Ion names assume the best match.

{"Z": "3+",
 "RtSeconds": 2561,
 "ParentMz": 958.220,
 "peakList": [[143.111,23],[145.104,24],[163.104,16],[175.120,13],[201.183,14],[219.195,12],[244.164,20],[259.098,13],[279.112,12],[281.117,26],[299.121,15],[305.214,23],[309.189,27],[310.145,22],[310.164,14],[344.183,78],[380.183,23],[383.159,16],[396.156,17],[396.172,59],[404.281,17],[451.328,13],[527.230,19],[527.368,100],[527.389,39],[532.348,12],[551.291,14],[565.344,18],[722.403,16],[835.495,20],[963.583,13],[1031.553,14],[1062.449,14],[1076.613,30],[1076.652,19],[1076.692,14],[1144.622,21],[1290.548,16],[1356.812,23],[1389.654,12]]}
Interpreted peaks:
722.403,b4
835.495,b5 +I
1076.652,b7 +QI
305.214,whole tag
Proposed peptide: [iTRAQ8plex]-GVNFIQIPTTVM[Oxidation]AQVDSSVGGK[iTRAQ8plex]
Chance of being right: 0.60
Other possibilities: none
Neutral mass: 2871.638 Da

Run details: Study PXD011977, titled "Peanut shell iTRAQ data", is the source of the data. The analysed material came from Arachis hypogaea. Recorded for this sample: run type: fraction series; material: shell; extract: high-pH reversed-phase peptide fraction; itraq channels: mixed treatment conditions. For digestion, trypsin was used. Source instrument: TripleTOF 5600.